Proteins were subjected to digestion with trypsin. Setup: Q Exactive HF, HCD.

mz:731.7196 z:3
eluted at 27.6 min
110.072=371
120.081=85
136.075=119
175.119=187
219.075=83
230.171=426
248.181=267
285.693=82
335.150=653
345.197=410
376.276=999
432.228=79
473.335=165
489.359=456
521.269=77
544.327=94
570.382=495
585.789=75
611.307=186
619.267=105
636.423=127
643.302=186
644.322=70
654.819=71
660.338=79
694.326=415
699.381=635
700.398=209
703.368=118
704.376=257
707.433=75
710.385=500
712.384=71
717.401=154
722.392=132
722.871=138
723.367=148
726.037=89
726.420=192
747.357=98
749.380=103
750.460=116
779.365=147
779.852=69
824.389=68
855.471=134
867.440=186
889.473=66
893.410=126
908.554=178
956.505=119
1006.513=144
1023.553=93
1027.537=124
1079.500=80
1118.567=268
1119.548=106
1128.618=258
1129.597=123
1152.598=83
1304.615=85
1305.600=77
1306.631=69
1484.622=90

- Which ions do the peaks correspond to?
  110.07: immonium H
120.08: immonium F
230.17: tag ion
376.28: y1
489.36: y2
521.27: b6++
585.79: b7++
636.42: y3
643.30: b8++
710.39: parent-CH4SO+++
726.04: parent-NH3+++
750.46: y4
779.37: b11++
908.55: y6
1023.55: y7
1152.60: y8

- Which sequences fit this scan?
  (+229.16)-REEM(+15.99)HLEDSANFIK(+229.16)
Conf.: 99%

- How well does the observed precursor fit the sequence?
  The calculated m/z equals 731.7173; accordingly, the error equals +3.1 ppm.

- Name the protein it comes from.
  Sarcoplasmic/endoplasmic reticulum calcium ATPase 2 (Atp2a2, P11507), residues 572 to 585; it is shared, with other genes numbering 1.

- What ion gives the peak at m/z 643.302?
  The signal at m/z 643.302 corresponds to b8++, namely the first 8 residues (REEMHLED), charge 2+.

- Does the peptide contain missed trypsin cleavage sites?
  n = 1; after R1.